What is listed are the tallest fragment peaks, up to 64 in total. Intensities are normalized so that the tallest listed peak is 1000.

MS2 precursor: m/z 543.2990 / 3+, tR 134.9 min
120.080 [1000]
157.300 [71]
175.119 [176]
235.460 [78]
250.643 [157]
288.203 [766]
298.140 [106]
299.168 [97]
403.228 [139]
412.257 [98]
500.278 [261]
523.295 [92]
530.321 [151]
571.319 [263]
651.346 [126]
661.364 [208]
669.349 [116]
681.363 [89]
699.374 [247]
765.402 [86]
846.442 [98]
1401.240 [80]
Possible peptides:
1) QLGLQELFQAPDLR (99%)
Formula: C73H118N20O22
Monoisotopic mass: 1626.8730 Da
Error: +1.4 ppm
Share of listed intensity explained: 85%
Protein match: Alpha-2-antiplasmin (SERPINF2, P08697)
Location: 353-366
Specificity: one end was not made by the enzyme
Residues whose order the peaks leave open: Q1-G3, Q5-E6
Fragment matches: 120.080 (imm F) | 175.119 (y(1)) | 250.643 (y(4)^2+) | 288.203 (y(2)) | 299.168 (b(3)) | 403.228 (y(3)) | 412.257 (b(4)) | 500.278 (y(4)) | 523.295 (b(5)-NH3) | 571.319 (y(5)) | 651.346 (b(6)-H2O) | 669.349 (b(6)) | 681.363 (y(6)-H2O) | 699.374 (y(6)) | 765.402 (b(7)-NH3) | 846.442 (y(7))

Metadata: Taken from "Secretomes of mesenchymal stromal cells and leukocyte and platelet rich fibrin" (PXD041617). The sample is from Homo sapiens. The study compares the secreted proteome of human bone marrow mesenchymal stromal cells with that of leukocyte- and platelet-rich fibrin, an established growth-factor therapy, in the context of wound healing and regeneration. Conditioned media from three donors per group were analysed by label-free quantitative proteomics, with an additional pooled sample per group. Experimental condition: material: L-PRF conditioned medium; extract: conditioned medium, 3 kDa ultrafiltration. The protease used was trypsin. The mass spectrometer used was LTQ Orbitrap Elite, with HCD as the fragmentation method.